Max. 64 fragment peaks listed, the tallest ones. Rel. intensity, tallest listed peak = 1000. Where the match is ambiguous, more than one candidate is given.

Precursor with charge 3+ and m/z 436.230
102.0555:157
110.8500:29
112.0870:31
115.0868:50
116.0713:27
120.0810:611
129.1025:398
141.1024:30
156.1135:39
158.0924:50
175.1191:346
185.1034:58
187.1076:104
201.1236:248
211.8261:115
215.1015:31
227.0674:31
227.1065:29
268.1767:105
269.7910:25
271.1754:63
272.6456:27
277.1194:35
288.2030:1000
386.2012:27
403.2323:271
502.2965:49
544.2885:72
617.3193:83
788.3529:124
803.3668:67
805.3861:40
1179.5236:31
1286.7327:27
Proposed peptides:
  KRFEEDVDIR	0.99
PTMs: none; Calculated mass: 1305.6677 Da; Intensity explained: 73%; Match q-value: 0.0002; Protein match: Transcription termination/antitermination protein NusA (nusA, Q0K9B8); Precursor neutral mass: 1305.668 Da
Labelled peaks: 288.2030 (y2), 120.0810 (immonium F), 175.1191 (y1), 403.2323 (y3), 102.0555 (immonium E), 788.3529 (b6-NH3), 268.1767 (b2-NH3), 187.1076 (int(DV-CO)), 617.3193 (y5), 544.2885 (b4-NH3), 271.1754 (y2-NH3), 158.0924 (y1-NH3), 502.2965 (y4), 805.3861 (b6), 277.1194 (int(FE)), 215.1015 (int(DV)), 112.0870 (immonium R-NH3), 386.2012 (y3-NH3), 272.6456 (b4-NH3 2+)

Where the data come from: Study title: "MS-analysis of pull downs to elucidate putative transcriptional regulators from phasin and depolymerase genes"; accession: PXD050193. The sample derives from Cupriavidus necator H16. Sample details: strain: Re2058/pCB113 (derived from H16); material: promoter pull-down eluate from crude protein extract; medium: mineral salts medium with canola oil and urea; treatment: promoter DNA pull-down. The protein sample was treated with trypsin for digestion. Instrument: Q Exactive HF. Processing: isotope clusters collapsed and converted to charge 1; other peaks left as measured.